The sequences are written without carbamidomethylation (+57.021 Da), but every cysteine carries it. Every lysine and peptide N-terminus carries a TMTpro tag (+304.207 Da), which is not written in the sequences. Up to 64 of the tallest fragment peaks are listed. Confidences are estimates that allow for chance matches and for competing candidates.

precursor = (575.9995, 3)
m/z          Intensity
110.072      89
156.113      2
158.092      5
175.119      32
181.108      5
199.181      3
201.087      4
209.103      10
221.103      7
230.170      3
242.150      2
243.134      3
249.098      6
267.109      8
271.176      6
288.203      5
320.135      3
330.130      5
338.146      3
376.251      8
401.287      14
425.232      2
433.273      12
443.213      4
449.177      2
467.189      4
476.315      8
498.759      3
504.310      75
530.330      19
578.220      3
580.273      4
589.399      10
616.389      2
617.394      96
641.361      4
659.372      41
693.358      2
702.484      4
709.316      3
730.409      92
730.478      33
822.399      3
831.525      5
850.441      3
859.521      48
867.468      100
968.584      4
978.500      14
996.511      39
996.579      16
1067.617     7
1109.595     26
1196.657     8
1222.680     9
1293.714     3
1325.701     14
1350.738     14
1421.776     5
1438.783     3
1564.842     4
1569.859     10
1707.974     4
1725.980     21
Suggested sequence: AGALLEHAEELLR, probability 99%
Modifications: only the fixed ones | Molecular formula: C70[13C]7H129N19[15N]2O23 | Calculated mass: 1724.9746 Da | Precursor mass error: +1.2 ppm | Matched intensity: 94% | Bond coverage: 12 of 12 | From protein: T-complex protein 1 subunit theta (CCT8, A0A9F2WJ92) | Taxon: Python bivittatus | Neutral mass: 1724.977 Da | Order not shown by the fragments: none
Fragment ions:
imm. H	110.07
y1-NH3	158.09
y1	175.12
internal HA-CO	181.11
internal AE	201.09
internal HA	209.10
internal GAL	242.15
internal LE	243.13
internal EH-H2O	249.10
internal EH	267.11
y2-NH3	271.18
y2	288.20
internal EHA-H2O	320.14
internal AEE	330.13
internal EHA	338.15
b1	376.25
y3	401.29
y7-H2O^2	425.23
b2	433.27
internal AEEL	443.21
internal EHAE	467.19
a3	476.32
y8^2	498.76
b3	504.31
y4	530.33
a4	589.40
b4	617.39
y5-H2O	641.36
y5	659.37
a5	702.48
y6	730.41
b5	730.48
a6	831.53
y7-NH3	850.44
b6	859.52
y7	867.47
a7	968.58
y8-H2O	978.50
y8	996.51
b7	996.58
b8	1067.62
y9	1109.60
b9	1196.66
y10	1222.68
y11	1293.71
b10	1325.70
y12	1350.74
b11	1438.78
precursor	1725.98

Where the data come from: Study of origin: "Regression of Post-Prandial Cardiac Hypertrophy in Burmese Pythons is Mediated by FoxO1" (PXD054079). Species: Python bivittatus. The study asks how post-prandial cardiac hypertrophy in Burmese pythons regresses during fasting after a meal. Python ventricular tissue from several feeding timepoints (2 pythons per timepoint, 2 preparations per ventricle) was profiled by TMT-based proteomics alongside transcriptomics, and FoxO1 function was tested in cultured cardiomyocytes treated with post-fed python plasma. Experimental condition: material: heart ventricle tissue; mixed: pooled feeding timepoints (TMT multiplex). The peptides come from proteins digested with trypsin. Which instrument? Q Exactive HF-X. Processing: isotope clusters collapsed and converted to charge 1; other peaks left as measured.